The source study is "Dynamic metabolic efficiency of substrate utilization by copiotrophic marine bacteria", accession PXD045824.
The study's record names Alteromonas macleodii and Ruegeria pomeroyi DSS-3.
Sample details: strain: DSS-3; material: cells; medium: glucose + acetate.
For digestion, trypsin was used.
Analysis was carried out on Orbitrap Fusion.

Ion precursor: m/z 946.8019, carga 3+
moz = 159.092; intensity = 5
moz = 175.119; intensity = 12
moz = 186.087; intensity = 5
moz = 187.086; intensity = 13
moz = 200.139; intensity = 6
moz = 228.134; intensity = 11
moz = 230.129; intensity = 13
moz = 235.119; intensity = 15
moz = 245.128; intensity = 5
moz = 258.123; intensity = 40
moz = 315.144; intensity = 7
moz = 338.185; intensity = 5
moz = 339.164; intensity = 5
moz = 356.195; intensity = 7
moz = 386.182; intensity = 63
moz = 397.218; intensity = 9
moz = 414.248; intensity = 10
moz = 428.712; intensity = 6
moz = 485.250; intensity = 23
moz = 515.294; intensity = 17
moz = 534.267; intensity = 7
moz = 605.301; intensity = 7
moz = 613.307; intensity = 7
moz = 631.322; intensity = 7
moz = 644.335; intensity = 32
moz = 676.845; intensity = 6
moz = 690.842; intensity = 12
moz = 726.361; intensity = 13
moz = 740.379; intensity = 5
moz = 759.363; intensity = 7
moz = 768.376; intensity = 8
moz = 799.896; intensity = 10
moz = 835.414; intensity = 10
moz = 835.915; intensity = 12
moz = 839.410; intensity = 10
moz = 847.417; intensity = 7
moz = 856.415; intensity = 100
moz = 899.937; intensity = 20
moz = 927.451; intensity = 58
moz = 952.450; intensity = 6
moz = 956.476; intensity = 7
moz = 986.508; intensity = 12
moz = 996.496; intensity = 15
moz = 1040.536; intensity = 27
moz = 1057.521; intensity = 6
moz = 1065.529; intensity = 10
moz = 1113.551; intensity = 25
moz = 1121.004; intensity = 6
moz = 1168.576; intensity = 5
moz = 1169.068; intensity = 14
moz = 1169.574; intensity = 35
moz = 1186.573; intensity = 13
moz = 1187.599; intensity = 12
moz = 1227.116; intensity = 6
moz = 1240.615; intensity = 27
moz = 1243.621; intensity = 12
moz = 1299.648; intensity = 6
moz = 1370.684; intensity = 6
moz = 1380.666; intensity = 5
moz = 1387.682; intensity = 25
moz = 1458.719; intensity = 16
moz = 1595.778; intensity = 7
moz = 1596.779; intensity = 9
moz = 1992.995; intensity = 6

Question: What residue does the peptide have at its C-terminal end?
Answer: R = arginine.

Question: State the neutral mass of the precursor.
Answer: Take the m/z, subtract 1.00728, multiply what remains by 3, and you get 2837.384 Da.

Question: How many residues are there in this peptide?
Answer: It has 26 residues.

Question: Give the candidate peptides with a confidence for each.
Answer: AWQVQPHPDLAHAFAEIAPDETPAAR
How sure: very high, 99%
Alternatives: nothing close

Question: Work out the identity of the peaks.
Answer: 159.09 = immonium W, 175.12 = y1, 200.14 = internal QV-CO, 228.13 = internal QV, 230.13 = a2, 235.12 = internal PH, 258.12 = b2, 315.14 = internal WQ, 356.20 = internal QVQ, 386.18 = b3, 397.22 = y4-NH3, 414.25 = y4, 428.71 = y8++, 485.25 = b4, 515.29 = y5, 534.27 = internal PDLAH, 605.30 = internal PDLAHA, 613.31 = b5, 631.32 = internal PHPDLA, 644.34 = y6, 690.84 = b12++, 726.36 = b13++, 759.36 = y7, 799.90 = b14++, 835.41 = b15++, 835.92 = b15++ iso1, 847.42 = b7, 856.42 = y8, 899.94 = b16++, 927.45 = y9, 956.48 = b17++, 996.50 = y19++, 1040.54 = y10, 1113.55 = y21++, 1168.58 = y22-H2O++, 1169.07 = y22-NH3++, 1169.57 = y11, 1227.12 = y23++, 1240.62 = y12, 1243.62 = b11, 1380.67 = b12, 1387.68 = y13, 1458.72 = y14, 1595.78 = y15, 1596.78 = y15 iso1

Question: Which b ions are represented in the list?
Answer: b2, b3, b4, b5, b7, b11, b12, b13, b14, b15, b16 and b17.